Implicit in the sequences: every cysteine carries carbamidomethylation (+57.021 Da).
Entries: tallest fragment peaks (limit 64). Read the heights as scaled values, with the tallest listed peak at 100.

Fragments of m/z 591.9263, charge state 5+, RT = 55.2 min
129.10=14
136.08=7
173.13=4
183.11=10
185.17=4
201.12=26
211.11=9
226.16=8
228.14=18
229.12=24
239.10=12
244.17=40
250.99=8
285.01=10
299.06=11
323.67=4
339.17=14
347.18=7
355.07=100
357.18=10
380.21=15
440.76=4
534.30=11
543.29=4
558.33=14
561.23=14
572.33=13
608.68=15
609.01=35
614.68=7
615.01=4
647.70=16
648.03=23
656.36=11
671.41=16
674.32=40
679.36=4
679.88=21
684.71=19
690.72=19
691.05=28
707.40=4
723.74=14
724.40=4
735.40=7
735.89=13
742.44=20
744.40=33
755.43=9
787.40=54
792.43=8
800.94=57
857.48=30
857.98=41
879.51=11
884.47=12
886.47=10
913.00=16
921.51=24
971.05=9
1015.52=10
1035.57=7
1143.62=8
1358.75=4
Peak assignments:
| m/z | ion |
|---|---|
| 800.94 | y14++ |
| 787.40 | b7+ |
| 857.98 | y15++ M+1 |
| 674.32 | b6+ |
| 244.17 | y2+ |
| 744.40 | y13++ |
| 857.48 | y15++ |
| 691.05 | y18+++ M+1 |
| 201.12 | LS internal |
| 229.12 | VE internal |
| 921.51 | y16++ |
| 648.03 | y17+++ M+1 |
| 679.88 | y12++ |
| 742.44 | y7+ |
| 690.72 | y18+++ |
| 228.14 | VQ internal |
| 913.00 | y16-NH3++ |
| 647.70 | y17+++ |
| 671.41 | y6+ |
| 561.23 | b5+ |
| 339.17 | EVQ-H2O internal |
| 558.33 | y5+ |
| 129.10 | y1-H2O+ |
| 723.74 | y19+++ |
| 735.89 | y13-NH3++ |
| 534.30 | y14+++ |
| 879.51 | y8+ |
| 886.47 | b8+ |
| 183.11 | LS-H2O internal |
| 357.18 | EVQ internal |
| 1015.52 | b9+ |
| 211.11 | VE-H2O internal |
| 971.05 | y17++ |
| 792.43 | y14-NH3++ |
| 1143.62 | y10+ |
| 226.16 | y2-H2O+ |
| 614.68 | y16+++ |
| 136.08 | Y immonium |
| 1035.57 | y18++ |
| 735.40 | y13-H2O++ |
| 1358.75 | y12+ |
| 173.13 | LS-CO internal |
Ranked matches:
1) MDDKALLVEVQLLESKTYHALSNLPK (prob. 99%)
Molecular formula: C132H219N33O41S
Mass error: +5.5 ppm
Intensity explained: 71%
Backbone bonds with an ion: 16 of 25
Protein match: 26S proteasome non-ATPase regulatory subunit 11 (PSMD11, O00231)
Taxon: Homo sapiens

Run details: Organism: Homo sapiens. Peptides were produced with trypsin as the protease. Which fragmentation method? HCD.